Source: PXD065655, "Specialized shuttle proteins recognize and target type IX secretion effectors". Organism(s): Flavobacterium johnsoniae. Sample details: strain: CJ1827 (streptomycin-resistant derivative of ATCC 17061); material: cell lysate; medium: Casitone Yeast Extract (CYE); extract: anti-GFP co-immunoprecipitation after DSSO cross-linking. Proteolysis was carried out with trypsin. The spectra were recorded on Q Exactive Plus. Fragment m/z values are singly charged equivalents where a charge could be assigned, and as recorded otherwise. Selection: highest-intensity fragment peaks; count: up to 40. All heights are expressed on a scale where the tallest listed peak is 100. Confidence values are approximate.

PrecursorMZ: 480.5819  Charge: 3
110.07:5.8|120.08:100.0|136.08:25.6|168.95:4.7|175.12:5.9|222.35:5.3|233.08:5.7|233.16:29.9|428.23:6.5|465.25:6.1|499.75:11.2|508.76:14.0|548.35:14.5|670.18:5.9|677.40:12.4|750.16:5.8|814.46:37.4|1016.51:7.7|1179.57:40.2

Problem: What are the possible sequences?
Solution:
- FLYSDHEIFLR, probability 0.99

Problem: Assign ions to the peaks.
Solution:
mz,ion
110.07,Imm-H
120.08,Imm-F
136.08,Imm-Y
175.12,y1
233.16,a2
465.25,y7^2
499.75,y8-H2O^2
508.76,y8^2
548.35,y4
677.40,y5
814.46,y6
1016.51,y8
1179.57,y9

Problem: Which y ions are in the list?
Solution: y1, y4, y5, y6, y7, y8 and y9.